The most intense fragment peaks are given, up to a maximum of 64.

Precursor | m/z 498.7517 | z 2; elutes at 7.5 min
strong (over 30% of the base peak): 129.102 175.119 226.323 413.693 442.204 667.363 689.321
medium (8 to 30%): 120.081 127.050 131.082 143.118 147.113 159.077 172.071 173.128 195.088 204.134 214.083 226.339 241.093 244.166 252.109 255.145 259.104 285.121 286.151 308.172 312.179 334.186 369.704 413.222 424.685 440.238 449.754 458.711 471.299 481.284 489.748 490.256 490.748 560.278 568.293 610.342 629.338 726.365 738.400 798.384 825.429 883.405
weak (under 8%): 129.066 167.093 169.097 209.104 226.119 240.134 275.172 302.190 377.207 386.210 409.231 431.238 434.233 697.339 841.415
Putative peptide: GNSAGGLQHR (secure, 99%)
PTMs: none | Elemental formula: C39H65N17O14 | Monoisotopic mass: 995.4897 Da | Error: -0.8 ppm | Intensity explained: 31% | Bonds covered: 7 of 9 | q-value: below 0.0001 | Source protein: protein-tyrosine-phosphatase (Ptprd, A0ABK0LD14) | Protein positions: 1092-1101 | Protein's organism: Rattus norvegicus | Residues the ladder does not order: G1-N2, G6-L7
Fragment ions: {"175.119": "y1", "667.363": "y6", "172.071": "b2", "825.429": "y8", "241.093": "b3-H2O", "738.400": "y7", "610.342": "y5", "334.186": "y6^2+", "312.179": "y2", "259.104": "b3", "440.238": "y3", "369.704": "y7^2+", "489.748": "prec-H2O^2+", "413.222": "y8^2+"}

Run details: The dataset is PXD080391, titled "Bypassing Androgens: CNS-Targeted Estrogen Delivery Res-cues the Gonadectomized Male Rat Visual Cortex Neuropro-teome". Species of origin: Rattus norvegicus. The digestion used trypsin. Instrument | Orbitrap Exploris 480.